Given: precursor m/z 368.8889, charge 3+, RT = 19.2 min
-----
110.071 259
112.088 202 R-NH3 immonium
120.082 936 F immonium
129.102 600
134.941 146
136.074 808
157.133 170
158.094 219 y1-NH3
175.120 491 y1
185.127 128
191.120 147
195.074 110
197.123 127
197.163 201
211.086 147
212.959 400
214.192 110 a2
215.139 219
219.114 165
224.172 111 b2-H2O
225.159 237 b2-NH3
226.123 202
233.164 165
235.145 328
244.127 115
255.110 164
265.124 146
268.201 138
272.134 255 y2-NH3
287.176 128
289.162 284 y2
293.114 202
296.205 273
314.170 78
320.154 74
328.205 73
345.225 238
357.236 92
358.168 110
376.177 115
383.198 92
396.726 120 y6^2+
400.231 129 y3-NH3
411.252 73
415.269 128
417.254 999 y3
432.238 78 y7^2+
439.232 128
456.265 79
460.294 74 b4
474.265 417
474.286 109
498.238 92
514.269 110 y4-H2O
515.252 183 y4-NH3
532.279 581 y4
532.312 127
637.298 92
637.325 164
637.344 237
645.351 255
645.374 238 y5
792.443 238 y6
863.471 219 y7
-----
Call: KIAFIDKNR
Confidence in the match: secure
Mods: none | Chemical formula: C50H85N15O13 | Calculated monoisotopic mass: 1103.6451 Da | Precursor error: -0.2 ppm | Matched intensity: 41% | Protein match: Intraflagellar transport protein 80 homolog (Ift80, Q8K057) | Position in protein: 478-486 | Organism: Mus musculus | Residues whose order the peaks leave open: K1-I2

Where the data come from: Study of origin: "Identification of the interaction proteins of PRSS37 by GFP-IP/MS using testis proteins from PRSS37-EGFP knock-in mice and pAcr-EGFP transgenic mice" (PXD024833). Origin (species): Mus musculus. The sample: material: testis; genotype: PRSS37-EGFP knock-in heterozygous; extract: anti-GFP immunoprecipitation. Peptides were produced with trypsin as the protease. Note that the instrument was TripleTOF 5600.